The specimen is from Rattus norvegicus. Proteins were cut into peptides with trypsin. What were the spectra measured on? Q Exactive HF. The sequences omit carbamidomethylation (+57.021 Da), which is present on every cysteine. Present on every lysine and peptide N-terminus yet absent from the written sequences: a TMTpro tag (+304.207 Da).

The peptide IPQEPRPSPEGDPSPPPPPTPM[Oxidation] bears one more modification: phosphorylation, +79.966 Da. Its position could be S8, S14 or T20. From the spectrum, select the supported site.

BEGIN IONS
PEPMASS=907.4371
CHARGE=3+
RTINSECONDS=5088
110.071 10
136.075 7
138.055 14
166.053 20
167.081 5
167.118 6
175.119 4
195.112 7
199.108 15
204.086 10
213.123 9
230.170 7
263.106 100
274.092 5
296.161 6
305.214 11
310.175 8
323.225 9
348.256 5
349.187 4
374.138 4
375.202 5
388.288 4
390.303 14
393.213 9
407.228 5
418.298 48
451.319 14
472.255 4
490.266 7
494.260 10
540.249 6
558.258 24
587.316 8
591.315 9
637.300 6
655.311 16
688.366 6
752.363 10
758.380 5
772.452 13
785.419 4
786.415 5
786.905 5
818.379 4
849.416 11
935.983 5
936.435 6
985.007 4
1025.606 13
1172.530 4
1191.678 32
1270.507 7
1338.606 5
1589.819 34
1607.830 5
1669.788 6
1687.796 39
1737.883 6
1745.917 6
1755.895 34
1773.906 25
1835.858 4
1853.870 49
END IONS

The peptide is IPQEPRPS[Phospho]PEGDPSPPPPPTPM[Oxidation]; the site is S8. The observation of b(10)++ at 758.380 and b(12)+ at 1687.796 is consistent with S8 and inconsistent with S14. It is S8, and not T20, that fits y(5)+ at 558.258, y(6)+ at 655.311 and b(12)+ at 1687.796.

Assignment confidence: 0.98
Peak annotations: 166.053 = y(1)+, 167.118 = int. PP-CO, 195.112 = int. PP, 199.108 = y(2)-CH4SO+, 263.106 = y(2)+, 296.161 = int. PPT, 305.214 = whole tag, 390.303 = a(1)+, 393.213 = int. PPPT, 418.298 = b(1)+, 490.266 = int. PPPPT, 494.260 = y(5)-CH4SO+, 540.249 = y(5)-H2O+, 558.258 = y(5)+, 587.316 = int. PPPPPT, 591.315 = y(6)-CH4SO+, 637.300 = y(6)-H2O+, 655.311 = y(6)+, 688.366 = y(7)-CH4SO+, 752.363 = y(7)+, 758.380 = b(10)++, 772.452 = b(4)+, 785.419 = y(8)-CH4SO+, 849.416 = y(8)+, 935.983 = b(15)-H3PO4++, 1025.606 = b(6)+, 1191.678 = b(8)-H3PO4+, 1589.819 = b(12)-H3PO4+, 1669.788 = b(12)-H2O+, 1687.796 = b(12)+, 1773.906 = b(14)-H3PO4+, 1853.870 = b(14)-H2O+